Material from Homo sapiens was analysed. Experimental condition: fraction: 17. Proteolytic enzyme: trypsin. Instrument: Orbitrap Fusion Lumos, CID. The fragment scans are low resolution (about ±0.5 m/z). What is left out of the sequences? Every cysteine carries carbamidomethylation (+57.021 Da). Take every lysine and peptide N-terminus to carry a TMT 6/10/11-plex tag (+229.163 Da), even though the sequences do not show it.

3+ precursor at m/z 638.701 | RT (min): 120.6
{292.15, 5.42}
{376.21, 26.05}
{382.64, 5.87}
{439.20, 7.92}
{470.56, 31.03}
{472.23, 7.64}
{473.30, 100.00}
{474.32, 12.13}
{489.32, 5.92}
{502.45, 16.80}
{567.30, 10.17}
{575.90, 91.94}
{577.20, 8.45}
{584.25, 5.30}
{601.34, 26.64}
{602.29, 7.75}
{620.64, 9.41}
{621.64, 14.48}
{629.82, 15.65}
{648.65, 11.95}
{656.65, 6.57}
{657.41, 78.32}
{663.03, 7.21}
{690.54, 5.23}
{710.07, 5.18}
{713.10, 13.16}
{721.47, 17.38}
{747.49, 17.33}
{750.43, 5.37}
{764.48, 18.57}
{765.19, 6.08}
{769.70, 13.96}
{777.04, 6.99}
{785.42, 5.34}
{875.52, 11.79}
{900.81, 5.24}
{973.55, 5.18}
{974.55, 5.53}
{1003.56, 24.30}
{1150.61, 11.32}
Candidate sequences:
1. IFSAVQQFYQPK: 0.99
Modified residues: only the fixed ones
Chemical formula: C86[13C]8H142N18[15N]2O22
Calculated monoisotopic mass: 1913.0817 Da
Cleavages seen: 9 of 11
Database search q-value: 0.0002
Protein: Fanconi anemia group I protein (FANCI, Q9NVI1)
Residues: 915-926
Observed mass: 1913.081 Da
Marked peaks: {"376.21": "y1", "473.30": "y2", "601.34": "y3", "764.48": "y4", "382.64": "y4^2", "713.10": "y10^2", "577.20": "b3", "747.49": "b5", "875.52": "b6", "1003.56": "b7", "502.45": "b7^2", "1150.61": "b8", "575.90": "b8^2", "657.41": "b9^2", "721.47": "b10^2", "769.70": "b11^2", "472.23": "b2-H2O", "567.30": "b8-H2O^2 or b8-NH3^2", "474.32": "y2 13C", "602.29": "y3 13C"}